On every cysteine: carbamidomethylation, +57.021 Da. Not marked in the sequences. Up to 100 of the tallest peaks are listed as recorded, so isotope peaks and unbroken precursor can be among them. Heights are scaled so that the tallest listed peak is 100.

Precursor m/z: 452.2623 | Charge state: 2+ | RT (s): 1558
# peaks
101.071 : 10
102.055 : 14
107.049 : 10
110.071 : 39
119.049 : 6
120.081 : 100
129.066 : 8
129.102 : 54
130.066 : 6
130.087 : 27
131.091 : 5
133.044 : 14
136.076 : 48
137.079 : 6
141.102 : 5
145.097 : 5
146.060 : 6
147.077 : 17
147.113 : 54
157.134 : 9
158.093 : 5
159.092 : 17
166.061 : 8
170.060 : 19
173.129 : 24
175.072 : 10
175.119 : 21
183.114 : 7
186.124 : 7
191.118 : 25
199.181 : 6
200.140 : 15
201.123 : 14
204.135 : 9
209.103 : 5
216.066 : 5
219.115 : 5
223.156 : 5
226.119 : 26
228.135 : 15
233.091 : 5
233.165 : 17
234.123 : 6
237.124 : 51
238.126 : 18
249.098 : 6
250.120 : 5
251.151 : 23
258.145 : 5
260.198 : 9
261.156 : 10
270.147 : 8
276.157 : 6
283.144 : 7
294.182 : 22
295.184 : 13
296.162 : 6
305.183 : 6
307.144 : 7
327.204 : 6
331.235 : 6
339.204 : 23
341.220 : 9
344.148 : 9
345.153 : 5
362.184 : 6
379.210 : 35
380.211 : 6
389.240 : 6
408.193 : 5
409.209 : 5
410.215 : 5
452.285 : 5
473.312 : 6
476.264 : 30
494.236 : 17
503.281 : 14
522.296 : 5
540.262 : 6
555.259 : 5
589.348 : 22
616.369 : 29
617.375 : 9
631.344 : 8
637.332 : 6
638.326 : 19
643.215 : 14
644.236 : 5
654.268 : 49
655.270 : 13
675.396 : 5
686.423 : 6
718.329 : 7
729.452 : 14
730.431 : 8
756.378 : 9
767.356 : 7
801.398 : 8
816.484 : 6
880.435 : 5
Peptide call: SSILNLEK [possible, 45%]; or SSILNIEK [possible, 45%]
These differ only by I and L, which have the same mass.
Explained peaks, assuming the first: 129.102 [y1-H2O+], 147.113 [y1+], 616.369 [y5+], 130.087 [y1-NH3+], 147.077 [a2+], 503.281 [y4+], 102.055 [immonium E], 729.452 [y6+], 175.072 [b2+], 617.375 [y5+ 13C], 270.147 [b3-H2O+], 389.240 [y3+], 816.484 [y7+], 276.157 [y2+], 131.091 [y1-NH3+ 13C], 258.145 [y2-H2O+]
Probable co-eluting peptide: IHPQIICDGFR (3+), giving 175.119 [y1+], 251.151 [b2+], 379.210 [y3+], 476.264 [b4+], 494.236 [y4+], 589.348 [b5+], 654.268 [y5+], 767.356 [y6+], 880.435 [y7+]

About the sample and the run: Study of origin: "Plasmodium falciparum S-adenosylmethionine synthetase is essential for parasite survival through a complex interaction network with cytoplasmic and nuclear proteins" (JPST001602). The sample was digested using trypsin. Ion dissociation was performed by HCD.